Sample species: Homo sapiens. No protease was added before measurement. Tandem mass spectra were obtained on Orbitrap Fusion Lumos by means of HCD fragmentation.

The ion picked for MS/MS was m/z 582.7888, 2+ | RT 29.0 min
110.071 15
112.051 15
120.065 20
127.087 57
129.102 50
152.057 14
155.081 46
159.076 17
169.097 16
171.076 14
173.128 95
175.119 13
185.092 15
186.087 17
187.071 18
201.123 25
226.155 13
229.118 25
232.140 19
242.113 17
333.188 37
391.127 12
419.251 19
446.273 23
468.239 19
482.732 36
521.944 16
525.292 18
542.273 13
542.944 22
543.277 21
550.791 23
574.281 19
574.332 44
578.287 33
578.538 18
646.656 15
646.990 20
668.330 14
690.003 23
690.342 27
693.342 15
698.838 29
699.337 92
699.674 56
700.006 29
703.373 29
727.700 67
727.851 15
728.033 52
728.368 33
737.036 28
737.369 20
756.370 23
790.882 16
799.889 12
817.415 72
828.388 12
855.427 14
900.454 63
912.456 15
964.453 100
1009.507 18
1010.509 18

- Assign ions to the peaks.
  - y1 +R, 175.119
- y2 +G, 232.140
- y3 +T, 333.188
- y4 +I, 446.273
- y5 +Q, 574.332
- y6 +E, 703.373
- y7 +N, 817.415
- y8 +M[Oxidation], 964.453
- y8(2+), 482.732
- b2 +TV, 201.123
- y8-CH4SO, 900.454
- a2, 173.128
- precursor-CH4SO(2+), 550.791
- int. M[Oxidation]NE, 391.127

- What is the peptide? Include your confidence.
  TVM[Oxidation]NEQITGR
Estimated confidence: 0.99
Alternatives: n/a

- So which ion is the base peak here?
  The peak at m/z 964.453 belongs to y8, i.e. the last 8 residues (MNEQITGR), charge 1+.

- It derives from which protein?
  Dedicator of cytokinesis protein 10 (DOCK10, Q96BY6), residues 2143 to 2152.

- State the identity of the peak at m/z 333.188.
  Identity of m/z 333.188: y3 - the last 3 residues (TGR), charge 1+.

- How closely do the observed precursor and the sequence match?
  Computed m/z 582.7875, giving +2.2 ppm error.